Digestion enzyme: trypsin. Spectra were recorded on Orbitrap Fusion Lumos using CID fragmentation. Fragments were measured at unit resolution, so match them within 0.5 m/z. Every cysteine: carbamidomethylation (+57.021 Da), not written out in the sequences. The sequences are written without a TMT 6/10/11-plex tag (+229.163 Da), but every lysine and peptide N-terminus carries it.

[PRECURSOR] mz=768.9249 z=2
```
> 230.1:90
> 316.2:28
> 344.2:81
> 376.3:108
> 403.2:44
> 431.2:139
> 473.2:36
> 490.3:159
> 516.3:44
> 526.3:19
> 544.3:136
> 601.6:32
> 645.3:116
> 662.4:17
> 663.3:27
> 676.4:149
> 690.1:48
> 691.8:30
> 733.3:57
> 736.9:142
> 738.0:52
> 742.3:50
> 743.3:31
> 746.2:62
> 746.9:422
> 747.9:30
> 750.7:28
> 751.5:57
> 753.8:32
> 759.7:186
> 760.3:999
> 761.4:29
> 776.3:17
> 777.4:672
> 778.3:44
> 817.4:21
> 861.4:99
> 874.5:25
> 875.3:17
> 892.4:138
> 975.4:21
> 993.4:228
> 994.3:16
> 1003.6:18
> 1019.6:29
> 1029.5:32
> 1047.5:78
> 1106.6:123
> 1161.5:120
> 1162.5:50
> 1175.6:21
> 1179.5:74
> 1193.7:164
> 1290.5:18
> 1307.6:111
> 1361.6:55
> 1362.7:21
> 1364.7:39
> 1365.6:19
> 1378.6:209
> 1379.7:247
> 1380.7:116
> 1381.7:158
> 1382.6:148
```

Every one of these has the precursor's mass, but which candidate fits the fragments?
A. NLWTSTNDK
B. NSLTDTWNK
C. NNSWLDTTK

(B)
How many b and y ions does each candidate match? 4 for A, 16 for B and 4 for C.

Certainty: 0.99
Interpreted peaks:
a_1 316.2
b_1 344.2
y_1 376.3
a_2 403.2
b_2 431.2
y_2-NH3 473.2
y_2 490.3
a_3 516.3
b_3-H2O 526.3
b_3 544.3
b_4 645.3
y_3 676.4
b_5-H2O 742.3
prec-H2O++ 759.7
y_4 777.4
y_4 iso1 778.3
b_6 861.4
y_5-H2O 874.5
y_5 892.4
y_6-H2O 975.4
y_6 993.4
y_6 iso1 994.3
a_7 1019.6
b_7-H2O 1029.5
b_7 1047.5
y_7 1106.6
b_8 1161.5
b_8 iso1 1162.5
y_8-H2O 1175.6
y_8 1193.7